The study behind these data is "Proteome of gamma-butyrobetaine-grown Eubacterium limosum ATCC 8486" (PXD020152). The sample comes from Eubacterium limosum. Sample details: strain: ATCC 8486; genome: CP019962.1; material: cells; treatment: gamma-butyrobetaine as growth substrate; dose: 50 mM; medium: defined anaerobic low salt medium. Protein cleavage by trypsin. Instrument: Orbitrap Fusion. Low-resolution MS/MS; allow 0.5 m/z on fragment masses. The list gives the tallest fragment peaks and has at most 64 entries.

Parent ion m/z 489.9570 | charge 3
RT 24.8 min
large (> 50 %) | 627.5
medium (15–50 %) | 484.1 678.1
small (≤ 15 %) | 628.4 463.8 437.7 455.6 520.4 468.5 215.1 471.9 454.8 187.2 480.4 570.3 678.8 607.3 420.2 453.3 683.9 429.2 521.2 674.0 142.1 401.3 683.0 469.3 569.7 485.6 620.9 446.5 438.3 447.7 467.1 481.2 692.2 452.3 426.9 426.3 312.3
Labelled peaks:
520.4,y10++
627.5,y12++ +DV
678.1,y13++ +T
215.1,b2+ +LT
429.2,b4+ +DV
187.2,a2+
484.1,p-H2O+++
Sequence: LTDVANQLKPAVAK (very likely)
Elemental formula: C65H114N18O20 | Mass error: +2.4 ppm | Cleavages seen: 3 of 13 | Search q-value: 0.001 | Residues whose order the peaks leave open: D3-V4, A5-K14